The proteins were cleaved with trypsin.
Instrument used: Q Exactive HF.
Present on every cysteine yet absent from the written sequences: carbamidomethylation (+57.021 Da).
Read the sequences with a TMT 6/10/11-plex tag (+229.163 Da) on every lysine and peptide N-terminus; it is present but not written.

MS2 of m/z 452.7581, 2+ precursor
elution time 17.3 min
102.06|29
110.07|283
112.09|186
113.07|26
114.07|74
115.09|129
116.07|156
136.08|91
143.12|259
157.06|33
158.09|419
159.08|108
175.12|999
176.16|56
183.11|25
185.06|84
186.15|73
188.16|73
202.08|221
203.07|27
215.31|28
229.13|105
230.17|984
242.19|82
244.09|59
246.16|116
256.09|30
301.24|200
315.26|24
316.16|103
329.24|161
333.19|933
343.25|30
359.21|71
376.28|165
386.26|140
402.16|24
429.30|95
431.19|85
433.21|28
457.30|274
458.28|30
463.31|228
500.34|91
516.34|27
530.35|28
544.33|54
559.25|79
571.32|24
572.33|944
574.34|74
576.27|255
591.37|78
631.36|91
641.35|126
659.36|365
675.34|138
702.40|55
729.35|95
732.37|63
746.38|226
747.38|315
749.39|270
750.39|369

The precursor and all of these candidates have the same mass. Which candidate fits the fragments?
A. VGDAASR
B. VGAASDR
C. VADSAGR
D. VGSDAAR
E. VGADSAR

Chosen: E (VGADSAR).

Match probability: 99%
Fragment matches: 112.09 is imm(R-NH3); 158.09 is y1-NH3; 159.08 is internal SA; 175.12 is y1; 185.06 is internal DS-H2O; 203.07 is internal DS; 229.13 is y2-NH3; 230.17 is intact tag; 244.09 is internal GAD; 246.16 is y2; 301.24 is a1; 316.16 is y3-NH3; 329.24 is b1; 333.19 is y3; 386.26 is b2; 429.30 is a3; 431.19 is y4-NH3; 457.30 is b3; 544.33 is a4; 559.25 is y6-NH3; 572.33 is b4; 576.27 is y6; 631.36 is a5; 641.35 is b5-H2O; 659.36 is b5